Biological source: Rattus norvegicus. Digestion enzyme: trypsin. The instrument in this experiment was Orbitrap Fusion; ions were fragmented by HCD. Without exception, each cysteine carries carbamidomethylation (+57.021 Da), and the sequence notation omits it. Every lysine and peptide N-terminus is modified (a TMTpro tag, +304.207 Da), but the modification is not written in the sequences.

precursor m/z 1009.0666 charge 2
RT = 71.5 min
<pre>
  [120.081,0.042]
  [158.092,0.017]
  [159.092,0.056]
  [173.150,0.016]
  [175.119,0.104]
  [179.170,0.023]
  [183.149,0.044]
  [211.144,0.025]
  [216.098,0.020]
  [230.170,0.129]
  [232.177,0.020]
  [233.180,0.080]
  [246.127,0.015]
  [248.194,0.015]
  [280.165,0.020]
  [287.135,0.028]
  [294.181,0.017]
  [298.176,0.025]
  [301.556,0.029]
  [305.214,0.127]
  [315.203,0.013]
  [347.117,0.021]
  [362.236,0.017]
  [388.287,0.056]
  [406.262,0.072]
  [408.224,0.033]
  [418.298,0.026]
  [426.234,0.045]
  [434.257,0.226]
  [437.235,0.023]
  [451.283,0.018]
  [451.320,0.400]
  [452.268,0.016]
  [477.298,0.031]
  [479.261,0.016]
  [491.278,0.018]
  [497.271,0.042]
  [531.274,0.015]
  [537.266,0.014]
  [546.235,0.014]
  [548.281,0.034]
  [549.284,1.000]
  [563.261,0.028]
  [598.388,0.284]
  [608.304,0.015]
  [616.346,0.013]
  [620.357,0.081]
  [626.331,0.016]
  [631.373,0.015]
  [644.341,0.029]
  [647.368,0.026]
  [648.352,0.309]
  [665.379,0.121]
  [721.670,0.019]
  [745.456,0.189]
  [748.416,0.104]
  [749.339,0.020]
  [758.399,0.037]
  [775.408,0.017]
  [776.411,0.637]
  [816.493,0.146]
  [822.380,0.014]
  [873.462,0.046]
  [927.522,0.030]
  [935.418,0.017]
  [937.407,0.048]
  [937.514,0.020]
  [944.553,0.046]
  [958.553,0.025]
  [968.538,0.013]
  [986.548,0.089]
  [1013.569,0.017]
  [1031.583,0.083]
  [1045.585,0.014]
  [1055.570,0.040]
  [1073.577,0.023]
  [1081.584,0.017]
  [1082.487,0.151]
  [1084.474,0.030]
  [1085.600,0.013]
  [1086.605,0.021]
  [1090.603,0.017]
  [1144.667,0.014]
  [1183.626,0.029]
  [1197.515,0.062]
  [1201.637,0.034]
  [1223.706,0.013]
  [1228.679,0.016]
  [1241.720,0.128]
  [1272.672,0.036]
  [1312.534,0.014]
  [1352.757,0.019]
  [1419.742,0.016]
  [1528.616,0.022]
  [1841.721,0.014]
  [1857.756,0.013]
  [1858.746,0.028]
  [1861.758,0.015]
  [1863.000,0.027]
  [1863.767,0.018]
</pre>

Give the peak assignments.
y1 +K at 451.320, y2 +F at 598.388, y3 +F at 745.456, y4 +A at 816.493, y5 +Q at 944.553, y6 +S at 1031.583, y7 +L at 1144.667, y8 +P at 1241.720, b1 +E at 434.257, b2 +D at 549.284, b3 +V at 648.352, b4 +Q at 776.411, b5 +P at 873.462, b6 +L at 986.548, b7 +S at 1073.577, b8 +Q at 1201.637, b9 +A at 1272.672, b10 +F at 1419.742, y5-NH3 at 927.522, y6-H2O at 1013.569, y8-H2O at 1223.706, y9-NH3 at 1352.757, b2-H2O at 531.274, b4-H2O at 758.399, b6-H2O at 968.538, b7-H2O at 1055.570, b8-H2O at 1183.626, a1 at 406.262, a3 at 620.357, a4 at 748.416, a6 at 958.553, a7 at 1045.585, PL-CO internal at 183.149, PL internal at 211.144, SQ internal at 216.098, PLS-H2O internal at 280.165, SQA internal at 287.135, PLS internal at 298.176, QPLS internal at 426.234, PLSQA internal at 497.271, PLSQAF internal at 644.341, imm. F at 120.081, whole tag at 305.214

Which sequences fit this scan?
EDVQPLSQAFFK
Reliability: 99%
Runners-up: -
Probably mixed in: GESEDDFWWCIDR/2 at m/z 1009.95, with y1 at 175.119, b2 at 491.278, y4 at 563.261, y5 at 749.339, b5 at 822.380, y6 at 935.418, b6 at 937.407, y7 at 1082.487, b7 at 1084.474, y8 at 1197.515, y9 at 1312.534, y11 at 1528.616